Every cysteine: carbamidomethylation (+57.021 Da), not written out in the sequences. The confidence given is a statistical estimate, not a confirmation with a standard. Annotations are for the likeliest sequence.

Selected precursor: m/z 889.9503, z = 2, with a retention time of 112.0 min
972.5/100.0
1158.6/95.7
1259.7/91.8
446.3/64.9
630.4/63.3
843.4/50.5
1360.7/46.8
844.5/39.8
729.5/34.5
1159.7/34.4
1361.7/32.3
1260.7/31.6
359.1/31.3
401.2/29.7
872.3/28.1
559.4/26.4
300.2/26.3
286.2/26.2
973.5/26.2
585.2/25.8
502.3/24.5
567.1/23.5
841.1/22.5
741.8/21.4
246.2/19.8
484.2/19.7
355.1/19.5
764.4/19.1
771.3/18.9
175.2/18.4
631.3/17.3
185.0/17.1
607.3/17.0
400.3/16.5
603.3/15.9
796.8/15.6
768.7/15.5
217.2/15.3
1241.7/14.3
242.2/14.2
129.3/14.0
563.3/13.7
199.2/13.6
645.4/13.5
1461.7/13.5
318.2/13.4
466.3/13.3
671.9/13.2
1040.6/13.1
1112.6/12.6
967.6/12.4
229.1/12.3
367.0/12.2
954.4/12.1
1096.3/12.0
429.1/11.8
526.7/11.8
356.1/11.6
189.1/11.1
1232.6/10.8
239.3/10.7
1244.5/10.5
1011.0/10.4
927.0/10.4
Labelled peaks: y1 at 175.2, y2 at 246.2, y3 at 359.1, y4 at 446.3, y5 at 559.4, y6 at 630.4, y7 at 729.5, y8 at 843.4, y9 at 972.5, y10 at 1158.6, y11 at 1259.7, y12 at 1360.7, y13 at 1461.7, b2 at 217.2, b3 at 318.2, y2-NH3 at 229.1, y11-H2O at 1241.7, b2-H2O at 199.2, b3-H2O at 300.2, b4-H2O at 401.2, b5-H2O at 502.3, b6-H2O at 603.3, a2 at 189.1, y6 iso1 at 631.3, y9 iso1 at 973.5, y10 iso1 at 1159.7, y11 iso1 at 1260.7, y12 iso1 at 1361.7
Hits: {"DTTTTTWENVAISLAR": "99%"}
Mods: none; Formula: C76H123N21O28; Error: +0.8 ppm; Explained intensity: 62%; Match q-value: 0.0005; Protein match: Titin isoform X1 (ttn.1, A0AC58GHJ4); Residues: 17708-17723; Species: Danio rerio; Measured neutral mass: 1777.886 Da; Residues whose order the peaks leave open: D1-T2

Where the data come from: organism=Danio rerio. The sample: material: extracellular vesicles. Digestion was done with trypsin. Acquisition details: instrument LTQ Orbitrap, fragmentation HCD. MS2 resolution: low (0.5 m/z tolerance).